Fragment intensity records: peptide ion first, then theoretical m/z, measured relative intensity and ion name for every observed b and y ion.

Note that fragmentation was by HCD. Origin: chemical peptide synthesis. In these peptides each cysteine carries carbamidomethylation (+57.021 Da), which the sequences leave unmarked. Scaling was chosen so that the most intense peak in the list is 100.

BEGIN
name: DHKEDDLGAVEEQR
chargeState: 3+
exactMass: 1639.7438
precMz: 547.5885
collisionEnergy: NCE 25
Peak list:
175.1190 13 y1+
253.0931 8 b2+
303.1775 15 y2+
330.6692 27 y5++
370.6459 7 b6++
394.6985 9 y7++
427.1880 22 b7++
432.2201 29 y3+
451.2405 7 y8++
455.6987 15 b8++
491.2173 49 b9++
540.7515 34 b10++
561.2627 100 y4+
605.2728 10 b11++
660.3311 53 y5+
731.3682 17 y6+
740.2845 14 b6+
788.3897 47 y7+
853.3687 11 b7+
981.4272 20 b9+
END

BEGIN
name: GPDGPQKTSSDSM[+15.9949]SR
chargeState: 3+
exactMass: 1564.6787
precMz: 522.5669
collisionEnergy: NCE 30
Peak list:
155.0815 38 b2+
175.1190 8 y1+
270.1085 38 b3+
327.1299 22 b4+
496.2184 34 y4+
507.7297 21 y9++
552.2413 9 b6+
611.2454 39 y5+
620.2853 46 y11++
648.7961 98 y12++
680.3362 6 b7+
698.2774 55 y6+
706.3095 100 y13++
785.3094 43 y7+
886.3571 35 y8+
1014.4520 16 y9+
END

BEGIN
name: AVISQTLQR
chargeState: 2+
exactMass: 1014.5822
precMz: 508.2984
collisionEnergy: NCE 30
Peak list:
171.1128 34 b2+
175.1190 8 y1+
284.1969 9 b3+
303.1775 6 y2+
323.1876 3 y5++
366.7036 2 y6++
371.2289 3 b4+
416.2616 8 y3+
423.2456 6 y7++
517.3093 25 y4+
645.3679 22 y5+
732.3999 100 y6+
845.4839 61 y7+
END

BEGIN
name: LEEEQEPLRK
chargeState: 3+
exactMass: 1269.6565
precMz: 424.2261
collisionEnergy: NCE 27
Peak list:
147.1128 5 y1+
243.1339 29 b2+
257.1790 19 y4++
303.2139 6 y2+
321.7003 1 y5++
372.1765 4 b3+
385.7296 8 y6++
416.2980 5 y3+
450.2509 20 y7++
501.2191 5 b4+
513.3508 100 y4+
514.7722 71 y8++
562.7828 1 b9++
579.2935 82 y9++
629.2777 4 b5+
642.3933 28 y5+
758.3203 1 b6+
770.4519 20 y6+
899.4945 10 y7+
END

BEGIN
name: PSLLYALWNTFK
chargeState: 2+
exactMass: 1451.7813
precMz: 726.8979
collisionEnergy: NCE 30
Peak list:
147.1128 17 y1+
185.0921 39 b2+
294.1812 18 y2+
298.1761 82 b3+
395.2289 5 y3+
411.2602 24 b4+
509.2718 29 y4+
574.3235 5 b5+
645.3607 7 b6+
695.3511 35 y5+
758.4447 5 b7+
808.4352 37 y6+
879.4723 56 y7+
1042.5356 100 y8+
1155.6198 44 y9+
1268.7037 23 y10+
1355.7358 19 y11+
END